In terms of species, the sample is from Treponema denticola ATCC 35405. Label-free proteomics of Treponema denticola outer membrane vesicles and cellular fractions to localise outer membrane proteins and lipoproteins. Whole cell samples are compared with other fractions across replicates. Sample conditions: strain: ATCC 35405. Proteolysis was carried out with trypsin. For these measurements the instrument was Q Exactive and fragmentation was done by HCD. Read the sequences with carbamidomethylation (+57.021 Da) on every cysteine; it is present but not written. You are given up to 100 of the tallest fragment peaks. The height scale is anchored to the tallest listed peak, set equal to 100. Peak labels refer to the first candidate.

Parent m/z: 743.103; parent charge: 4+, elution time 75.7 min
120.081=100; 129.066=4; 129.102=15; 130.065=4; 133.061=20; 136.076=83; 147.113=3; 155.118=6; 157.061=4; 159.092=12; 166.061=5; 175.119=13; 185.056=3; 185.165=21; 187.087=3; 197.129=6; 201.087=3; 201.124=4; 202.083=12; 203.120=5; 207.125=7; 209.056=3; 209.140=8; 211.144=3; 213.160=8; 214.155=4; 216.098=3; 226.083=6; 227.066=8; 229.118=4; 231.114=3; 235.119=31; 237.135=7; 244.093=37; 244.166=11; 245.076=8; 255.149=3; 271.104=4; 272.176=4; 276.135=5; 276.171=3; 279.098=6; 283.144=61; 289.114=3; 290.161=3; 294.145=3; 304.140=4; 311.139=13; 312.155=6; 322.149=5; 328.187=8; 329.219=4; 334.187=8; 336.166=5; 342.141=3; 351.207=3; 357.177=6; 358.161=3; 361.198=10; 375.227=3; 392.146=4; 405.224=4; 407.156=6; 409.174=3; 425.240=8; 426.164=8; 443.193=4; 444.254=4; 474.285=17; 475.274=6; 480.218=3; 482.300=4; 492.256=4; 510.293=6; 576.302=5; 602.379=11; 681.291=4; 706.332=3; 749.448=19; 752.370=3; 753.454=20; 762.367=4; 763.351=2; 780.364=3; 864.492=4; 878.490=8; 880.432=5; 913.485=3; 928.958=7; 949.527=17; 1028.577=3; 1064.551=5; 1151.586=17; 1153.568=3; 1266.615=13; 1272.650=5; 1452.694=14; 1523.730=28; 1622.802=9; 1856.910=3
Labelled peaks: 175.119 is y1 | 361.198 is y2 | 474.285 is y3 | 602.379 is y4 | 749.448 is y5 | 375.227 is y5++ | 878.490 is y6 | 949.527 is y7 | 1064.551 is y8 | 1151.586 is y9 | 576.302 is y9++ | 1266.615 is y10 | 1452.694 is y11 | 1523.730 is y12 | 762.367 is y12++ | 1622.802 is y13 | 880.432 is y14++ | 1856.910 is y15 | 928.958 is y15++ | 706.332 is y24++++ | 311.139 is b2 | 426.164 is b3 | 283.144 is a2 | 201.087 is internal-AE | 201.124 is internal-LS | 202.083 is internal-SN | 207.125 is internal-PH-CO | 209.140 is internal-HV-CO | 216.098 is internal-DQ-CO | 235.119 is internal-PH | 237.135 is internal-HV | 244.093 is internal-DQ | 271.104 is internal-SNS-H2O | 276.171 is internal-FK | 279.098 is internal-YD | 289.114 is internal-SNS | 304.140 is internal-SPH-H2O | 322.149 is internal-SPH | 334.187 is internal-PHV | 357.177 is internal-DQL | 405.224 is internal-PHVA | 407.156 is internal-YDQ | 120.081 is imm F | 136.076 is imm Y | 159.092 is imm W
Best match: FYDQLSNSASPHVAWDSDAEFKLWR - confident
Modified residues: none; Explained intensity: 68%; Cleavages seen: 18 of 24; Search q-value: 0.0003; From protein: Major outer sheath protein (TDE_0405, F7IWF6); Taxon: Treponema denticola